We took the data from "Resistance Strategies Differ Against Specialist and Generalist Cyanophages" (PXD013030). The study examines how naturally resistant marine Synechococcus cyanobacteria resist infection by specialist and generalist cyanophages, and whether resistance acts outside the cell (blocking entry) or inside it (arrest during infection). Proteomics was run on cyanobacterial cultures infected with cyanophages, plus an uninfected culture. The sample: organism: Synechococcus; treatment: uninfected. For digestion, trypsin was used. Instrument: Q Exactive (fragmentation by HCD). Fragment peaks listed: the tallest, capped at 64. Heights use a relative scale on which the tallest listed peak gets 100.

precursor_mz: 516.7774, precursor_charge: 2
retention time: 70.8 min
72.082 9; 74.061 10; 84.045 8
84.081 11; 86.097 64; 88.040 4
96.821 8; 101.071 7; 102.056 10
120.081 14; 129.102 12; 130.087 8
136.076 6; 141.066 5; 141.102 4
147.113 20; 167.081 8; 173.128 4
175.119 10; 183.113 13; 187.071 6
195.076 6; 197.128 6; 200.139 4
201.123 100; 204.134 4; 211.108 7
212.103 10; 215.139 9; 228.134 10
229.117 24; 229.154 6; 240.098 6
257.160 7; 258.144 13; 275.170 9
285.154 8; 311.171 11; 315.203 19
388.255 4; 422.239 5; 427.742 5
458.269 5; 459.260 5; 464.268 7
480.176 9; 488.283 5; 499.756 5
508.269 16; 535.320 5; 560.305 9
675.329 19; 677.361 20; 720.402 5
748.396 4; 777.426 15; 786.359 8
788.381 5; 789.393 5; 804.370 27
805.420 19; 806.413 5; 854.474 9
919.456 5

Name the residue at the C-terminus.
Lysine, K.

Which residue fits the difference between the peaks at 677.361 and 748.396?
The gap amounts to 71.035; the matching residue is alanine (A) at residue mass 71.037.

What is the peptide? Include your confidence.
LNGAGASFPAK
P(correct): 0.99

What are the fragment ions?
201.123 is y2-NH3, 86.097 is L/I immonium, 677.361 is y7, 147.113 is y1, 315.203 is y3, 805.420 is y9, 508.269 is precursor-NH3(2+), 120.081 is F immonium, 129.102 is y1-H2O, 84.081 is K-NH3 immonium, 228.134 is b2, 285.154 is b3, 130.087 is y1-NH3, 211.108 is b2-NH3, 257.160 is a3, 919.456 is y10, 200.139 is a2, 748.396 is y8
Another precursor seems to contribute: DLEDGDLQK, charge 2, m/z 516.75; its peaks: 229.117 is b2, 275.170 is y2, 388.255 is y3, 560.305 is y5, 675.329 is y6, 804.370 is y7